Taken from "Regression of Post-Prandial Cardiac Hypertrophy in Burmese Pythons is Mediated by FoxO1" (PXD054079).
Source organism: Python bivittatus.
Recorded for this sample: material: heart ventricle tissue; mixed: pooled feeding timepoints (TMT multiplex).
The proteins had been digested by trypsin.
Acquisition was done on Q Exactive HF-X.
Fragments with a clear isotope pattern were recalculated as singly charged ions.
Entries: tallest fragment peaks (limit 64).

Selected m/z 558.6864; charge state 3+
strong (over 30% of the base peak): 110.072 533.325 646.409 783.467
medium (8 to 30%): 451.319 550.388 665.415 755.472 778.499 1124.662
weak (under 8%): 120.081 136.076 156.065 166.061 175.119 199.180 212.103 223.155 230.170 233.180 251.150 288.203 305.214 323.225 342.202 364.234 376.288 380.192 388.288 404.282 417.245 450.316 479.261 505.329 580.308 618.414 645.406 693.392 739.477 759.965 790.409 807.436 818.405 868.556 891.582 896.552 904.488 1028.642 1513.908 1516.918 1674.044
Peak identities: y1 +K(+304.21) at 451.32, y2 +V at 550.39, y3 +D at 665.42, y4 +L at 778.50, y5 +I at 891.58, y6 +H at 1028.64, b1 +(+304.21)-V at 404.28, b2 +E at 533.33, b3 +L at 646.41, b4 +H at 783.47, b5 +I at 896.55, b7 +LD at 1124.66, a1 at 376.29, a3 at 618.41, a4 at 755.47, a5 at 868.56, precursor at 1674.04, int. LH-CO at 223.16, int. LH at 251.15, int. ILD at 342.20, int. LHI at 364.23, int. ELH at 380.19, int. HILD at 479.26, imm H at 110.07, whole tag at 305.21
Sequence: (+304.21)-VELHILDVK(+304.21)
Conf.: very high, 99%
Other possibilities: nothing close
Modifications: a TMTpro tag on the N-terminus and a TMTpro tag on K9
Molecular formula: C65[13C]14H134N14[15N]4O20
Theoretical neutral mass: 1673.0373 Da
Error: +0.0 ppm
Explained intensity: 90%
Bonds covered: 8 of 8
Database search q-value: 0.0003
From protein: Utrophin isoform X1 (UTRN, A0A9F3QUL7)
Position in protein: 1450-1458
Taxon: Python bivittatus
Observed mass: 1673.037 Da